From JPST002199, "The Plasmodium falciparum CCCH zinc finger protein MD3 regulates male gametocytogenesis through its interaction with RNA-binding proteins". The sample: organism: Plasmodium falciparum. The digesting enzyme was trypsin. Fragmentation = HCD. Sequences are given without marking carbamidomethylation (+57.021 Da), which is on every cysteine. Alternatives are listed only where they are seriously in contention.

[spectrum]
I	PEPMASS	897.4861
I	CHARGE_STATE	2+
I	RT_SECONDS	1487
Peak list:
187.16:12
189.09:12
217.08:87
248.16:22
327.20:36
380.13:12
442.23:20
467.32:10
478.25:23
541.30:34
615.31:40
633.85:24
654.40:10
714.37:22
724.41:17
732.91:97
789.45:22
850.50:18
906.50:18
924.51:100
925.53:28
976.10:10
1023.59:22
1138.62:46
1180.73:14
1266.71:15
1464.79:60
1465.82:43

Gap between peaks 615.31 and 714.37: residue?
The gap amounts to 99.06; the matching residue is valine (V) at residue mass 99.07.

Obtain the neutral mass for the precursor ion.
A neutral mass of 1792.958 Da follows from (m/z − 1.00728) × 2.

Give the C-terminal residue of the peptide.
K (lysine).

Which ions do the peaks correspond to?
- y2 +TK, 248.16
- y4 +TE, 478.25
- y5 +H, 615.31
- y6 +V, 714.37
- y8 +PI, 924.51
- y9 +V, 1023.59
- y10 +D, 1138.62
- y11 +K, 1266.71
- y11(2+), 633.85
- y13 +PT, 1464.79
- y13(2+), 732.91
- y14(2+) +I, 789.45
- b2 +SE, 217.08
- y8-H2O, 906.50
- a2, 189.09
- internal PTK, 327.20
- internal PTKD, 442.23
- internal PTKDV, 541.30

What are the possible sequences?
SEIPTKDVPIVHTETK [99%]

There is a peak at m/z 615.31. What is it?
The signal at m/z 615.31 is annotated y5: the last 5 residues (HTETK), charge 1+.